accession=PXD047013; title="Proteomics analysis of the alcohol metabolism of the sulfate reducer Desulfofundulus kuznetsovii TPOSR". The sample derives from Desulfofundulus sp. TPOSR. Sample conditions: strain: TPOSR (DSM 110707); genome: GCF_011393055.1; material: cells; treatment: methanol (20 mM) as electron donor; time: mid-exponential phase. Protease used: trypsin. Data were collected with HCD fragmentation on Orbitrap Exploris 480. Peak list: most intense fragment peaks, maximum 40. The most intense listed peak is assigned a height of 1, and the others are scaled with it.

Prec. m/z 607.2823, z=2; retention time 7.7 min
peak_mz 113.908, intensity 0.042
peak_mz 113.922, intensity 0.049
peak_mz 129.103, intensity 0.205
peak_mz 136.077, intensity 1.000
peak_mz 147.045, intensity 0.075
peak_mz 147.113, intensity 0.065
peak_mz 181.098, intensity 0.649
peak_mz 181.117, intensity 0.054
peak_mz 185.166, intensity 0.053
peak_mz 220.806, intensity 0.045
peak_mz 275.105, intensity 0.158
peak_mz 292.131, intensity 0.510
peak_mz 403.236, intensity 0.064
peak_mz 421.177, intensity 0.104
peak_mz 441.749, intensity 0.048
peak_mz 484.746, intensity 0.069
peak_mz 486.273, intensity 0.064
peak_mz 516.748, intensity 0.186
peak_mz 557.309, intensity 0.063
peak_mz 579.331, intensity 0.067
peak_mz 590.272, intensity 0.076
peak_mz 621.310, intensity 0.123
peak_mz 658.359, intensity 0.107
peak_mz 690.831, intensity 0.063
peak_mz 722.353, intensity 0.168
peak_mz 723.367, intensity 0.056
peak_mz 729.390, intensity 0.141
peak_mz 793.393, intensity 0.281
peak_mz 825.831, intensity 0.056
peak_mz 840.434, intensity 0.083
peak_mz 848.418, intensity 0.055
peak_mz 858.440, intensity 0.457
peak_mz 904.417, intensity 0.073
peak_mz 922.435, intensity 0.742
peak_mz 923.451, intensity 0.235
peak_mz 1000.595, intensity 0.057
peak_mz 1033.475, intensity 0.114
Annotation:
y(1) +K	147.113
y(4) +ANA	403.236
y(6) +AM[+15.9949]	621.310
y(7) +T	722.353
y(8) +A	793.393
y(9) +E	922.435
b(2) +YQ	292.131
b(3) +E	421.177
y(1)-H2O	129.103
y(5)-CH4SO	486.273
y(6)-CH4SO	557.309
y(7)-CH4SO	658.359
y(8)-CH4SO	729.390
y(9)-CH4SO	858.440
y(9)-H2O	904.417
y(10)-NH3	1033.475
y(10)-H2O²⁺	516.748
b(2)-NH3	275.105
immonium Y	136.077
Proposed sequence: YQEATAM[+15.9949]ANAK (99%)
PTMs: oxidation on M7
Molecular formula: C50H80N14O19S
Intensity explained: 72%
Backbone bonds with an ion: 6 of 10
From protein: Carbon monoxide dehydrogenase (SAMN02745219_00981, A0A1M6DNC7)
Position in protein: 389-399
Peptide ends: one end was not made by the enzyme